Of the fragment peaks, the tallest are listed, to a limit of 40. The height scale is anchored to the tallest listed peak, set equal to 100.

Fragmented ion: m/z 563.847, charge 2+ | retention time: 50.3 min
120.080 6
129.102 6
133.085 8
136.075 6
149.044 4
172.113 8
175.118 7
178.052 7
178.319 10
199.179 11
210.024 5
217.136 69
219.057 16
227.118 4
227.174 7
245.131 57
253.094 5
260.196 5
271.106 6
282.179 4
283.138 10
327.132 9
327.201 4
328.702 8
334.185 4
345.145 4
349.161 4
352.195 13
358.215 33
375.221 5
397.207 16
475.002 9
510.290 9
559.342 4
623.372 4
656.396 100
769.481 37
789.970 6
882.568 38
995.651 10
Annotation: 260.196 -> y(2), 375.221 -> y(3), 559.342 -> y(5), 656.396 -> y(6), 328.702 -> y(6)^2, 769.481 -> y(7), 882.568 -> y(8), 995.651 -> y(9), 245.131 -> b(2), 358.215 -> b(3), 129.102 -> y(1)-H2O, 227.118 -> b(2)-H2O, 217.136 -> a(2), 199.179 -> LI-CO internal, 227.174 -> LI internal, 282.179 -> IPA internal, 397.207 -> PAID internal, 510.290 -> PAIDL internal
Suggested sequence: MLIIPAIDLK (secure)
Mods: none
Bonds covered: 7 of 9
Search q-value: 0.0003
Residues whose order the peaks leave open: A6-I7, L9-K10

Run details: The enzyme used for digestion was trypsin. Tandem mass spectra were obtained on LTQ Orbitrap Elite by means of HCD fragmentation.